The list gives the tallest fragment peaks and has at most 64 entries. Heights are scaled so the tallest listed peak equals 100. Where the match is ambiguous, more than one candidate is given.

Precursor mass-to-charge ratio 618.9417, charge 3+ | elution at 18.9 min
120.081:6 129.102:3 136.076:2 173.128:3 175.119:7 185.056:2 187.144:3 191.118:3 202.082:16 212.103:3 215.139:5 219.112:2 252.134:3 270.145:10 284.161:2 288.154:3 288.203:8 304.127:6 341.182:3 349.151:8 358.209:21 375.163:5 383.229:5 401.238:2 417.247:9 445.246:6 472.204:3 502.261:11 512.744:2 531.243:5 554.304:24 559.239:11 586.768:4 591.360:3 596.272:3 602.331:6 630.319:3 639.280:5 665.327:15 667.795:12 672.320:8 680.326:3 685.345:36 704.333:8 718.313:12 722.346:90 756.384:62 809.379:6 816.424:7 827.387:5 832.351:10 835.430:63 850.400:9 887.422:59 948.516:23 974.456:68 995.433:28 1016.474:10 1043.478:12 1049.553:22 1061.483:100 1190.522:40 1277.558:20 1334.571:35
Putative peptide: SNFATGSESSMAMHEIR
Chance of being right: 99%
Modifications: none; Chemical formula: C75H119N23O28S2; Calculated mass: 1853.8036 Da; Explained intensity: 56%; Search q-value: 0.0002; From protein: Tim44-like domain-containing protein (PPAR00522_LOCUS6551, A0A7S0UX04); Location: 214-230; Observed mass: 1853.803 Da; Order taken from the database: S1-N2
Ion assignments: immonium F (120.081), y1 (175.119), b2-NH3 (185.056), int FA-CO (191.118), b2 (202.082), int FA (219.112), y2 (288.203), b3 (349.151), y3 (417.247), y9++ (531.243), y4 (554.304), y10-H2O++ (586.768), y11++ (639.280), y12++ (667.795), y5 (685.345), y13++ (718.313), y6 (756.384), y7 (887.422), y8 (974.456), y9-H2O (1043.478), y9 (1061.483), y10 (1190.522), y11 (1277.558), y12 (1334.571)
Probably mixed in: VSTLIGYGSPNK (2+, m/z 618.34): b3 (288.154), y3 (358.209), b4 (401.238), y5 (502.261), y6 (665.327), y7 (722.346), y8 (835.430), y9 (948.516)

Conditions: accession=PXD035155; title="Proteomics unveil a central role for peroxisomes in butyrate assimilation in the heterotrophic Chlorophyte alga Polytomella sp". Species sampled: Polytomella sp. SAG 198.80. Recorded for this sample: strain: SAG 198.80; material: cells; medium: HBP medium with butyrate (1 gC/L); time: exponential growth phase. Protein digestion was performed with trypsin. Spectrometer: Q Exactive HF.